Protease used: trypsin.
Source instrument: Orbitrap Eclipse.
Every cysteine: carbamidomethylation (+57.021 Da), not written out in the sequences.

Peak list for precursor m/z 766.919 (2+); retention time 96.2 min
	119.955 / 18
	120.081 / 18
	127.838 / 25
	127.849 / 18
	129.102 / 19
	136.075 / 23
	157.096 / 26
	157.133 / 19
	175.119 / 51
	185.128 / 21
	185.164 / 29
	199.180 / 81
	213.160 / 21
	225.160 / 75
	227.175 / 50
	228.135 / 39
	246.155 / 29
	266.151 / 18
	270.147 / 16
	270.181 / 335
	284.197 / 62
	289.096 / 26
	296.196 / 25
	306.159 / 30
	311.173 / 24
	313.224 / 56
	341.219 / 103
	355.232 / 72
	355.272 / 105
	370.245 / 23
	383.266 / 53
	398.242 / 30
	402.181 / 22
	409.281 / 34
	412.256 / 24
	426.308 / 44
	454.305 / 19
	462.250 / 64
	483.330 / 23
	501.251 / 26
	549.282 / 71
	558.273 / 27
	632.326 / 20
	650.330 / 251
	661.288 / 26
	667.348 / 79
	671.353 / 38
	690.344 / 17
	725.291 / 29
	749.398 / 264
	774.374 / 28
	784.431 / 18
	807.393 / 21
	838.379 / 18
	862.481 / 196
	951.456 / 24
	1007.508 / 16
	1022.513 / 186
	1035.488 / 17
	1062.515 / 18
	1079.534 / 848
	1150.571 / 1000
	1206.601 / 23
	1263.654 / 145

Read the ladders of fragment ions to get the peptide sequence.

With m/z 766.919 and charge 2+, the precursor has a neutral mass of 1531.823 Da.

The y ladder begins at 19.018 (water plus a proton) and is read from the C-terminus:
y1 175.119: +156.101 = R
y2 306.159: +131.040 = M
y? 462.250: +156.091 = a gap (could be R, or G + V, in either order)
y? 549.282: +87.032 = S
y? 650.330: +101.048 = T
y? 749.398: +99.068 = V
y? 862.481: +113.083 = L/I
y? 1022.513: +160.032 = C(+57.02)
y? 1079.534: +57.021 = G
y? 1150.571: +71.037 = A
y? 1263.654: +113.083 = L/I
Subtract the last y ion from the whole peptide (MH+): 269.18 = a gap (could be L/I + R, in either order)

The b-ion series, read from the N-terminus, with a start of 1.007 (one proton):
b? 157.096: +156.089 = a gap (could be R, or G + V, in either order)
b? 270.181: +113.085 = L/I
b? 383.266: +113.085 = L/I
b? 454.305: +71.039 = A
b? 671.353: +217.048 = a gap (could be C(+57.02) + G, in either order)
b? 784.431: +113.078 = L/I

Result: (156.089 Da)LLAGCLVTS(156.091 Da)MR, incomplete where a mass is shown. L = Leu or Ile.

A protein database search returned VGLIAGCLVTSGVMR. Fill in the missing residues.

Gap 156.089 -> VG (156.090)
Gap 156.091 -> GV (156.090)
The whole peptide comes to 1531.821 Da, against 1531.823 measured.

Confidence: confident
Peak annotations: 129.102 is a(2); 157.096 is b(2); 157.133 is internal IA-28; 175.119 is y(1); 185.128 is internal IA; 185.164 is internal LV-28; 199.180 is internal LI-28; 213.160 is internal LV; 227.175 is internal LI; 270.181 is b(3); 284.197 is internal GLI; 289.096 is internal AGC; 306.159 is y(2); 355.232 is internal GLIA; 355.272 is a(4); 383.266 is b(4); 402.181 is internal IAGC; 426.308 is a(5); 454.305 is b(5); 462.250 is y(4); 549.282 is y(5); 632.326 is y(12)(2+); 650.330 is y(6); 671.353 is b(7); 749.398 is y(7); 784.431 is b(8); 862.481 is y(8); 1022.513 is y(9); 1062.515 is y(10)-17; 1079.534 is y(10); 1150.571 is y(11); 1263.654 is y(12)